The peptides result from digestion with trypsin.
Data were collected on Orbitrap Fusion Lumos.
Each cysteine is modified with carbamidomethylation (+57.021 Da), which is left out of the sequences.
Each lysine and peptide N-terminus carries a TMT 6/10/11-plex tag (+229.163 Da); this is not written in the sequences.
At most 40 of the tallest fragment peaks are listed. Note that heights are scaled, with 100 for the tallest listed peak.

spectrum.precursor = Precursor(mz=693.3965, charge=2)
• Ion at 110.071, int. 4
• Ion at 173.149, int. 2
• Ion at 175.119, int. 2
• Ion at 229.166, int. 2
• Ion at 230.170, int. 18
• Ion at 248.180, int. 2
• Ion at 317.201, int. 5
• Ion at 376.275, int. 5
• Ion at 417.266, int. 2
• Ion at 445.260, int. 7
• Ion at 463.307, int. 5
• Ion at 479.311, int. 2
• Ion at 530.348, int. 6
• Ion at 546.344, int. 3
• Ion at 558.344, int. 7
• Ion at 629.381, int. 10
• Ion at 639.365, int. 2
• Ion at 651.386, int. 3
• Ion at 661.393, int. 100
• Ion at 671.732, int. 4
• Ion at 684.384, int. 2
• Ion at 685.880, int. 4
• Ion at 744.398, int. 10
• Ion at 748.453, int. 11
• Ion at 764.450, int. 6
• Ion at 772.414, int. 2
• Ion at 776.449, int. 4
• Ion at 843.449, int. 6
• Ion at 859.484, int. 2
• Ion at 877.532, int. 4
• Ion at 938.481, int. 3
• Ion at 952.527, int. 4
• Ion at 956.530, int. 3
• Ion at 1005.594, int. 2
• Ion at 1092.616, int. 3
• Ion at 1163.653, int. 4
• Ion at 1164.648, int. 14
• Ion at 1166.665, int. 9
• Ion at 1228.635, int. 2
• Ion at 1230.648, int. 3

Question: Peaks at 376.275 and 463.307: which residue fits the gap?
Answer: The spacing of 87.032 matches serine (S), whose residue mass is 87.032.

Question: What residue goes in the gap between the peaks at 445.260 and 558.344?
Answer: It works out to 113.084, which fits leucine or isoleucine (L/I) (residue mass 113.084).

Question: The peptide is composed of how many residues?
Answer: 8 residues.

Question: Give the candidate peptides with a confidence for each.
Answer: SQIAFM[Oxidation]SK (confident, 99%)

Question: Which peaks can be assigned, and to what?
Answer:
  376.275 y1+ +K
  463.307 y2+ +S
  317.201 b1+ +S
  445.260 b2+ +Q
  558.344 b3+ +I
  629.381 b4+ +A
  776.449 b5+ +F
  546.344 y3-CH4SO+
  764.450 y5-CH4SO+
  877.532 y6-CH4SO+
  1005.594 y7-CH4SO+
  859.484 b6-CH4SO+
  417.266 a2+
  530.348 a3+
  748.453 a5+
  661.393 prec-CH4SO++
  684.384 prec-H2O++
  230.170 whole tag
Likely interfering peptide: TNVNGGAIALGHPLGGSGTR/3 at m/z 693.38, with y1+ 175.119, y8+ 744.398, b6+ 772.414, b7+ 843.449, y10+ 938.481, b8+ 956.530